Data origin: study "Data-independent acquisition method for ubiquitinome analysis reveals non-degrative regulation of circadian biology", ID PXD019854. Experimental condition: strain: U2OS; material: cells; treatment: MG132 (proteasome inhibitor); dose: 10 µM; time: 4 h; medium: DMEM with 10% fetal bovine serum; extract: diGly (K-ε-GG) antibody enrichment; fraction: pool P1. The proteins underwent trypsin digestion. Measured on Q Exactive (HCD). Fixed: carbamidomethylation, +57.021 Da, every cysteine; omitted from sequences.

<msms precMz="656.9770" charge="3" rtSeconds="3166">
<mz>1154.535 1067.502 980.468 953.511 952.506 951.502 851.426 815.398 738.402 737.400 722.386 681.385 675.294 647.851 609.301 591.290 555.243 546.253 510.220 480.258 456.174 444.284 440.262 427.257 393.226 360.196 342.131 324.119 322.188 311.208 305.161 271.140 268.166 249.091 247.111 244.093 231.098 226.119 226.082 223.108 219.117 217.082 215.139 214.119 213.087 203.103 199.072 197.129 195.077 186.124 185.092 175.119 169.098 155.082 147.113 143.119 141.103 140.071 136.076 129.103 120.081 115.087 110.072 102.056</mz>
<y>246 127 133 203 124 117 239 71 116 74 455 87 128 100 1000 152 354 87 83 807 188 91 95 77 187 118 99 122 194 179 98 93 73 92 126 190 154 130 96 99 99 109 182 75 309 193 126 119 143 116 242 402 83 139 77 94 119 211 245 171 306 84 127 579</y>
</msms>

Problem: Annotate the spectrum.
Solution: {"102.056": "a1", "120.081": "imm. F", "175.119": "y1", "186.124": "int NV-CO", "199.072": "int SE-H2O", "203.103": "a2", "213.087": "b2-H2O", "214.119": "int NV", "217.082": "int SE", "226.082": "int EN-H2O", "231.098": "b2", "244.093": "int EN", "305.161": "y2-NH3", "322.188": "y2", "342.131": "b3-H2O", "393.226": "y3", "456.174": "b4-H2O", "480.258": "y4", "546.253": "int K(gg)SSE", "555.243": "b5-H2O", "591.290": "y5-H2O", "609.301": "y5", "722.386": "y6", "815.398": "b6", "851.426": "y7", "980.468": "y8", "1067.502": "y9", "1154.535": "y10"}

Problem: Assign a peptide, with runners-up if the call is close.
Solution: ETENVK(gg)SSEEIESAFR
P(correct): 0.99

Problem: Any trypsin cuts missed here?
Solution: Missed sites: 0.